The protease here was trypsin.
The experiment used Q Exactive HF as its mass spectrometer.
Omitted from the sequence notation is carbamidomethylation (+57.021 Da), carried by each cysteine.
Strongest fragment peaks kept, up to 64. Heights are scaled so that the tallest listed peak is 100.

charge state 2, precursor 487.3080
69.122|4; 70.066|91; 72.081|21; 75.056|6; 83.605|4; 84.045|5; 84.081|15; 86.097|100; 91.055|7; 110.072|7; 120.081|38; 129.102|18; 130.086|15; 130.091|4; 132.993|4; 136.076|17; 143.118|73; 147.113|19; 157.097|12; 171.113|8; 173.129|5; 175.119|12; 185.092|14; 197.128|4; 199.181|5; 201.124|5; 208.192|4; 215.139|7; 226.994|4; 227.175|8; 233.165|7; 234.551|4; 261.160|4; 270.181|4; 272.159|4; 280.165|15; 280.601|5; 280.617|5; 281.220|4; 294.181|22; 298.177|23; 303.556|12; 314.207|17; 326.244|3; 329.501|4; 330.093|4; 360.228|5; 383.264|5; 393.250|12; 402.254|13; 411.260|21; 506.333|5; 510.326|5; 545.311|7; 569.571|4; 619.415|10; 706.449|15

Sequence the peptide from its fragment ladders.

The 2+ precursor at m/z 487.3080 corresponds to a neutral mass of 972.601 Da.

The y series is read from the C-terminus and starts from water plus a proton (19.018):
y1 147.113: +128.095 = K
y2 294.181: +147.068 = F
y3 393.250: +99.069 = V
y4 506.333: +113.083 = L/I
y5 619.415: +113.082 = L/I
y6 706.449: +87.034 = S
Beyond the last y ion, up to the whole peptide (MH+): 267.16 = a stretch of undetermined residues

So far the sequence reads [gap 267.16]SLLVFK, with masses in place of the unread parts. L = Leu or Ile.

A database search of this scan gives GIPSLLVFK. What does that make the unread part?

267.16 = GIP (calculated 267.158)
Its calculated mass is 972.601 Da, and the precursor gives 972.601.

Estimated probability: 0.99
Peak assignments:
70.07	imm P
72.08	imm V
84.08	imm K-NH3
86.10	imm L/I
120.08	imm F
129.10	y(1)-H2O
130.09	y(1)-NH3
143.12	a(2)
147.11	y(1)
157.10	PS-CO internal
171.11	b(2)
173.13	SL-CO internal
185.09	PS internal
199.18	LL-CO internal
201.12	SL internal
227.18	LL internal
280.17	IPS-H2O internal
294.18	y(2)
298.18	IPS internal
314.21	SLL internal
326.24	LLV internal
360.23	LVF internal
393.25	y(3)
402.25	y(7)(2+)
411.26	IPSL internal
506.33	y(4)
510.33	PSLLV internal
619.42	y(5)
706.45	y(6)